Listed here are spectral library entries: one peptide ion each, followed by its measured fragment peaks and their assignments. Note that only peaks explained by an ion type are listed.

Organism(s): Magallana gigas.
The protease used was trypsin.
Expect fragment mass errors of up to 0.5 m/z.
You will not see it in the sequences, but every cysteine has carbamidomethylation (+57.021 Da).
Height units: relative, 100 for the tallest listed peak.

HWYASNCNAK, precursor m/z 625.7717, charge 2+
296.19 11 a2
324.19 27 b2
469.22 7 b3-H2O
487.21 8 b3
616.98 100 precursor-H2O(2+)
693.32 8 y6
764.30 21 y7
765.33 8 y7 13C
927.36 63 y8
928.37 26 y8 13C
1113.41 14 y9
1114.46 8 y9 13C
Assignment confidence: high

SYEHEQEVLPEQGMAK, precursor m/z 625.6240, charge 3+
380.81 28 y7(2+)
437.41 9 y8(2+)
501.87 31 b8(2+)
534.34 2 y5
549.50 20 b9-H2O(2+)
558.35 100 b9(2+)
760.37 91 y7
761.39 34 y7 13C
774.38 2 b6
873.45 10 y8
874.44 5 y8 13C
903.41 4 b7
904.43 2 b7 13C
1002.36 16 b8
1003.37 8 b8 13C
1115.52 14 b9
1116.46 7 b9 13C
Assignment confidence: high

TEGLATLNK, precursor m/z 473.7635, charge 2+
203.11 14 a2
231.15 31 b2
261.23 6 y2
288.25 7 b3
374.33 4 y3
383.30 3 b4-H2O
401.32 11 b4
454.30 5 b5-H2O
464.58 48 precursor-H2O(2+)
546.36 36 y5
547.36 8 y5 13C
659.37 6 y6
668.41 3 b7-H2O
686.43 3 b7
716.49 100 y7
717.47 27 y7 13C
Assignment confidence: high

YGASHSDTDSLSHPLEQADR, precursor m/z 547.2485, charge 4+
414.87 10 y7(2+)
467.85 11 b9(2+)
489.17 4 y4
511.24 4 b10(2+)
526.70 9 y9(2+)
583.40 7 y10(2+)
626.97 26 y11(2+)
632.37 10 y17(3+)
656.26 44 y18(3+)
675.27 100 y19(3+)
684.57 14 y12(2+)
735.01 8 y13(2+)
828.40 6 y7
Assignment confidence: high